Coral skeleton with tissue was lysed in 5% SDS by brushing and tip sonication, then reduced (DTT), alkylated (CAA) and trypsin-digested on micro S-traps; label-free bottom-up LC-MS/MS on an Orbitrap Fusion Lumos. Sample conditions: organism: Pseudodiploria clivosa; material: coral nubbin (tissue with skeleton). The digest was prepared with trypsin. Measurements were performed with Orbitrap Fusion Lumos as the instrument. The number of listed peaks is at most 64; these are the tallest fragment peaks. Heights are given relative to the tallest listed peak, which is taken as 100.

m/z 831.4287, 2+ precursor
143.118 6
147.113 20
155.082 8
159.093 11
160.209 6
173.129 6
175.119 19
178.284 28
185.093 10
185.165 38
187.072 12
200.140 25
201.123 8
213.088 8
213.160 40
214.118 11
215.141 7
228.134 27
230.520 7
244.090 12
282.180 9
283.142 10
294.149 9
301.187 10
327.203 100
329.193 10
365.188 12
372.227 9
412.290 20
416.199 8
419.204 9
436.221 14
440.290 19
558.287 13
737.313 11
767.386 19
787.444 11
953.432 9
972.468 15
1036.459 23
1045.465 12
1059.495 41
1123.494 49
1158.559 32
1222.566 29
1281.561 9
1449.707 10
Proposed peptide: IVNIVSGELN(deam)N(deam)AAAM(ox)K
Conf.: 95%
Modifications: deamidation on N10, deamidation on N11 and oxidation on M15
Chemical formula: C70H120N18O26S
Monoisotopic mass: 1660.8342 Da
Precursor error: +5.2 ppm
Matched intensity: 72%
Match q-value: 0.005
Observed mass: 1660.843 Da
Order not fixed by the main ion series: I1-V2, G7-L9, N10-A12
Peak labels: b3 (327.203), y11 (1123.494), y11-CH4SO (1059.495), b2 (213.160), a2 (185.165), y12-CH4SO (1158.559), y12 (1222.566), int. NI (228.134), int. NI-CO (200.140), y10 (1036.459), y1 (147.113), a4 (412.290), b4 (440.290), y10-CH4SO (972.468), y4 (436.221), y6-CH4SO (558.287), int. GE (187.072), y3 (365.188), int. VN (214.118), y7 (737.313), y14 (1449.707), y3-CH4SO (301.187), y2 (294.149), y4-NH3 (419.204), y4-CH4SO (372.227)